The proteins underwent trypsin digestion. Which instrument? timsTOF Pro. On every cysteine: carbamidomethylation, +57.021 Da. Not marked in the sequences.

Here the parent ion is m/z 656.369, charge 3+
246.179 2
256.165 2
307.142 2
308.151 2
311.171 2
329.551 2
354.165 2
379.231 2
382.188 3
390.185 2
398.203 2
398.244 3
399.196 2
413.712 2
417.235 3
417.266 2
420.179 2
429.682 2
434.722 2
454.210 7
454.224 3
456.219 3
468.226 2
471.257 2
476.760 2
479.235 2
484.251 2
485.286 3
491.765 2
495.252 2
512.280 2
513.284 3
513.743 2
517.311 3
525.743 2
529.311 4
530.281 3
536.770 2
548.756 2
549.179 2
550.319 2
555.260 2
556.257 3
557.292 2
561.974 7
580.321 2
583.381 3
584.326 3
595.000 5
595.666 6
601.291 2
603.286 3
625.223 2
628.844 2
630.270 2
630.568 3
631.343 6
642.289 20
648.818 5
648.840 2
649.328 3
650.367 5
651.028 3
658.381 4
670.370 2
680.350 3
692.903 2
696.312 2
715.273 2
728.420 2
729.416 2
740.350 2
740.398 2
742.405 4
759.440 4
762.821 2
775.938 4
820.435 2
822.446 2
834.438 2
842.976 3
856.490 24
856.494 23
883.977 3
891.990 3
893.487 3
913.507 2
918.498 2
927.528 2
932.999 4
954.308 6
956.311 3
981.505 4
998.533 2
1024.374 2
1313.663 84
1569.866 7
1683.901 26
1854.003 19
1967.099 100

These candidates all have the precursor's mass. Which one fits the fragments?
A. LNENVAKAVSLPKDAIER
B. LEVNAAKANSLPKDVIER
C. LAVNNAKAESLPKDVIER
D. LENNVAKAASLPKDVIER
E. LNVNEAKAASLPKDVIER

Answer: C, LAVNNAKAESLPKDVIER. Ion matches (b and y): 3 for A, 7 for B, 15 for C, 7 for D and 7 for E.

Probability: 99%
Assigned peaks: {"b(4)": 398.244, "y(8)^2": 485.286, "b(5)-NH3": 495.252, "b(5)": 512.280, "y(15)^3": 561.974, "y(10)-H2O^2": 584.326, "y(16)^3": 595.000, "y(11)^2": 628.844, "y(5)": 631.343, "p-H2O^3": 650.367, "y(12)^2": 692.903, "y(13)^2": 728.420, "y(6)-NH3": 742.405, "y(6)": 759.440, "b(15)^2": 775.938, "y(7)": 856.490, "y(16)^2": 891.990, "b(9)-H2O": 893.487, "y(17)-H2O^2": 918.498, "b(10)-NH3": 981.505, "b(10)": 998.533, "y(14)": 1569.866, "y(15)": 1683.901, "y(17)": 1854.003, "p": 1967.099}